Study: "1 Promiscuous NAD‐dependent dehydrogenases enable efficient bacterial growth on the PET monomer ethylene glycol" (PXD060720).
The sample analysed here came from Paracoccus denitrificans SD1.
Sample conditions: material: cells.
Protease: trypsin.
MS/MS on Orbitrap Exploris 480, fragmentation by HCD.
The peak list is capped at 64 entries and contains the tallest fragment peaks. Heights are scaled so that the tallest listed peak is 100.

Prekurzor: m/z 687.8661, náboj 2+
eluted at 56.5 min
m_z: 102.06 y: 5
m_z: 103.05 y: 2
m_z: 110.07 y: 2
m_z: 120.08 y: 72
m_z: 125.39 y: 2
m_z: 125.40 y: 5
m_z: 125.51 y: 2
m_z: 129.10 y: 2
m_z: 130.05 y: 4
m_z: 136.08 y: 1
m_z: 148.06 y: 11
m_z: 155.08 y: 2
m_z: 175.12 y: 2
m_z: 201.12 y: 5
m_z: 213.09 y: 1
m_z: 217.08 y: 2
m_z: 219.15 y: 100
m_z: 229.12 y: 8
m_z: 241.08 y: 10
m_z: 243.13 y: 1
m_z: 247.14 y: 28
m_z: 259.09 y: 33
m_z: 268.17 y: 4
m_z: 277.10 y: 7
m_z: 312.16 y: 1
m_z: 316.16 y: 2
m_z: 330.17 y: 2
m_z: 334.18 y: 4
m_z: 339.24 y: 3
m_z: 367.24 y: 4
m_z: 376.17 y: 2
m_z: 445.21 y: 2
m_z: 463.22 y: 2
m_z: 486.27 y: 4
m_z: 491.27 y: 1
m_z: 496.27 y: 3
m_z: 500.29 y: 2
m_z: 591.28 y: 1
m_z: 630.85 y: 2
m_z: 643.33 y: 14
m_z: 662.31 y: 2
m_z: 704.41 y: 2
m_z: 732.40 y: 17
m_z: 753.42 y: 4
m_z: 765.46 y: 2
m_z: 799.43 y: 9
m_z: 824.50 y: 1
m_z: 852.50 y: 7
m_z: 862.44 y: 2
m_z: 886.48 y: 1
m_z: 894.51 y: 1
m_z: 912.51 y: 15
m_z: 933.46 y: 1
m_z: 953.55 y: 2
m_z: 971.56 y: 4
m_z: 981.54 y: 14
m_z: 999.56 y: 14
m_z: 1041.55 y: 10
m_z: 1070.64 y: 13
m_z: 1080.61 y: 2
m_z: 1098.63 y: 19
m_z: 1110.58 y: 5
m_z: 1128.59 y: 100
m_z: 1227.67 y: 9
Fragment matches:
mz,ion
148.06,y1+
277.10,y2+
376.17,y3+
643.33,y6+
799.43,y7+
912.51,y8+
1041.55,y9+
1128.59,y10+
247.14,b2+
334.18,b3+
463.22,b4+
732.40,b6+
886.48,b8+
999.56,b9+
500.29,b9++
1098.63,b10+
1227.67,b11+
130.05,y1-H2O+
259.09,y2-H2O+
894.51,y8-H2O+
1110.58,y10-H2O+
316.16,b3-H2O+
445.21,b4-H2O+
491.27,b9-H2O++
219.15,a2+
704.41,a6+
971.56,a9+
1070.64,a10+
155.08,PG internal
201.12,VE-CO internal
217.08,SE internal
229.12,VE internal
243.13,EL internal
268.17,PGL internal
312.16,SEL-H2O internal
330.17,SEL internal
367.24,PGLV internal
486.27,SELR internal
496.27,PGLVE internal
102.06,Imm-E
120.08,Imm-F
Best candidate: FVSELRPGLVEE - near certain
PTMs: none
Formula: C62H99N15O20
Mass error: -1.0 ppm
Share of listed intensity explained: 88%
Bond coverage: 9 of 11
Protein match: Transcriptional repressor NrdR (nrdR, A1B2B8)
Measured neutral mass: 1373.718 Da